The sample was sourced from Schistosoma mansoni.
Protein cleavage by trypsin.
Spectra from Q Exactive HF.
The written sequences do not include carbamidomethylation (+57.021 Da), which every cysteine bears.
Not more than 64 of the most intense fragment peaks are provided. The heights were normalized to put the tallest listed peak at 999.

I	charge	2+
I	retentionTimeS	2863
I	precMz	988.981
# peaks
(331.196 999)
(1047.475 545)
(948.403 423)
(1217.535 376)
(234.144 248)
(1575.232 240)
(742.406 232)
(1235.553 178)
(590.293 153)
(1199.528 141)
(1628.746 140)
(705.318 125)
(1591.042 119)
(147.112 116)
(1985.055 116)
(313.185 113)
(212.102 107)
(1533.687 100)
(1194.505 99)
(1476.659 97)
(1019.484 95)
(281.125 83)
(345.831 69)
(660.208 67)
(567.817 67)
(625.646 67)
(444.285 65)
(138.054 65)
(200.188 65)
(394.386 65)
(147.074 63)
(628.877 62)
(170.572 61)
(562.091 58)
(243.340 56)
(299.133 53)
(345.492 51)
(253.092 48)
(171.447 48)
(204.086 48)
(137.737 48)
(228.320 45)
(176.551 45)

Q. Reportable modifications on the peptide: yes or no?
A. Yes, this peptide carries cyclisation to pyroglutamate on the N-terminus.

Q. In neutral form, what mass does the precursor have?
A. It is 1975.947 Da, since (m/z − 1.00728) × 2 gives that value.

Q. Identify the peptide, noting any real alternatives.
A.
* [Gln->pyro-Glu]-QLEVHDNEVSTPNSLPSK, 0.99

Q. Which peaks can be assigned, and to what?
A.
147.112 → y1 +K
234.144 → y2 +S
331.196 → y3 +P
444.285 → y4 +L
742.406 → y7 +PNS
590.293 → b5
705.318 → b6 +D
948.403 → b8 +NE
1047.475 → b9 +V
1235.553 → b11 +ST
1533.687 → b14 +PNS
313.185 → y3-H2O
1217.535 → b11-H2O
1628.746 → b15-H2O
212.102 → internal PN
253.092 → internal HD
281.125 → internal PNS-H2O
299.133 → internal PNS

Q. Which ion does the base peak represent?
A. The peak at m/z 331.196 is y3: the last 3 residues (PSK), charge 1+.

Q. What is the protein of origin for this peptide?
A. Putative microtubule-associated protein (A0A3Q0KMF1), residues 624 to 641; number of other genes with the same peptide: 1.